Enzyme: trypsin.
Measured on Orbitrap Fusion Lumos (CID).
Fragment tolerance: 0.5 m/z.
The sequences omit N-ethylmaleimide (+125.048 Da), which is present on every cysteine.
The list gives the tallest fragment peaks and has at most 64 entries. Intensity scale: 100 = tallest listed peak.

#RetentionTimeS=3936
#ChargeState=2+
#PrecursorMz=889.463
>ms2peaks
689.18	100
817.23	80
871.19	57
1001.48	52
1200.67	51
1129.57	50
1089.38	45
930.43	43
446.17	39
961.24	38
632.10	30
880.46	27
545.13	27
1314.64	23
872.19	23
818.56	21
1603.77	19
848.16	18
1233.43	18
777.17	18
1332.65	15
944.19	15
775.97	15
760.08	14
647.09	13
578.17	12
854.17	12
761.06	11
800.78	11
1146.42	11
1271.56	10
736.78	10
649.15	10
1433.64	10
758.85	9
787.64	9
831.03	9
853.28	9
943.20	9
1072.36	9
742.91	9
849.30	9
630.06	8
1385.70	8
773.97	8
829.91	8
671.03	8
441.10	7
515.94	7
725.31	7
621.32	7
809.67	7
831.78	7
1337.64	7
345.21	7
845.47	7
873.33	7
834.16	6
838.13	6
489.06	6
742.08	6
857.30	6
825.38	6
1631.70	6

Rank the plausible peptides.
AAYSNAAQALQGSVTGLR, 99%

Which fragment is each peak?
345.21 y3 +GLR, 446.17 y4 +T, 545.13 y5 +V, 689.18 y7 +GS, 817.23 y8 +Q, 930.43 y9 +L, 1001.48 y10 +A, 1129.57 y11 +Q, 1200.67 y12 +A, 1271.56 y13 +A, 1385.70 y14 +N, 736.78 y15^2 +S, 818.56 y16^2 +Y, 854.17 y17^2 +A, 578.17 b6, 649.15 b7 +A, 777.17 b8 +Q, 848.16 b9 +A, 961.24 b10 +L, 1089.38 b11 +Q, 1146.42 b12 +G, 1233.43 b13 +S, 1332.65 b14 +V, 1433.64 b15 +T, 1603.77 b17 +GL, 489.06 b5-H2O, 760.08 b8-NH3, 943.20 b10-H2O, 944.19 b10-NH3, 1072.36 b11-NH3, 1314.64 b14-H2O, 621.32 a7, 632.10 b7-NH3 or y6, 880.46 p-H2O^2, 849.30 b9 isotope

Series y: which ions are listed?
y3, y4, y5, y7, y8, y9, y10, y11, y12, y13, y14, y15, y16 and y17.

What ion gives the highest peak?
mz=689.18; ion=y7; description=the last 7 residues (GSVTGLR), charge 1+

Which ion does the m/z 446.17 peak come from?
m/z 446.17 is identified as y4, representing the last 4 residues (TGLR), charge 1+.

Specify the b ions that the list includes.
b6, b7, b8, b9, b10, b11, b12, b13, b14, b15 and b17.